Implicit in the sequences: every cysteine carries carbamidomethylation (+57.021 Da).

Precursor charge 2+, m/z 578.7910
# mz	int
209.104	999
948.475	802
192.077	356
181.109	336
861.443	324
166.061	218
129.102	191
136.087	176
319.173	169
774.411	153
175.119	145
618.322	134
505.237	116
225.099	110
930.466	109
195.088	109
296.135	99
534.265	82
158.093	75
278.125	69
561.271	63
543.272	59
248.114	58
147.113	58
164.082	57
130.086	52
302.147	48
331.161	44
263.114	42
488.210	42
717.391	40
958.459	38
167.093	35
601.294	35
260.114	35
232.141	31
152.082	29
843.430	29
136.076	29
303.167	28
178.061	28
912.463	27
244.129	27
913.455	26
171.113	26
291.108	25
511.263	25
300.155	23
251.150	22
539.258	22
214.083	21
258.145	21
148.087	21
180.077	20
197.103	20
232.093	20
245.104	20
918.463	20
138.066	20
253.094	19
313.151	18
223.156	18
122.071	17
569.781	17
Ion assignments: 158.093 = y1-NH3+; 171.113 = LG internal; 175.119 = y1+; 181.109 = a2+; 197.103 = HS-CO internal; 209.104 = b2+; 214.083 = SSG-H2O internal; 225.099 = HS internal; 232.093 = SSG internal; 232.141 = y2+; 244.129 = SGV internal; 278.125 = b3-H2O+; 296.135 = b3+; 300.155 = LGE internal; 302.147 = y3-NH3+; 319.173 = y3+; 331.161 = SSGV internal; 488.210 = y5-NH3+; 505.237 = y5+; 511.263 = a6+; 534.265 = y11-H2O++; 539.258 = b6+; 543.272 = y11++; 569.781 = prec-H2O++; 601.294 = y6-NH3+; 618.322 = y6+; 717.391 = y7+; 774.411 = y8+; 843.430 = y9-H2O+; 861.443 = y9+; 930.466 = y10-H2O+; 948.475 = y10+
First choice: AHSSGVLGESGR
Confidence in the match: firm, 99%
PTMs: none | Monoisotopic mass: 1155.5632 Da | Mass error: +3.6 ppm | Intensity explained: 69% | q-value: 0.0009 | Organism: Treponema denticola | Residues whose order the peaks leave open: G8-E9

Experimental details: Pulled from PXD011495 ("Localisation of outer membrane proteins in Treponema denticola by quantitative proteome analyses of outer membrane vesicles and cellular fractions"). The sample was taken from Treponema denticola ATCC 35405. Sample conditions: strain: ATCC 35405. Digested with trypsin. The spectra come from Q Exactive, and fragmentation was by HCD.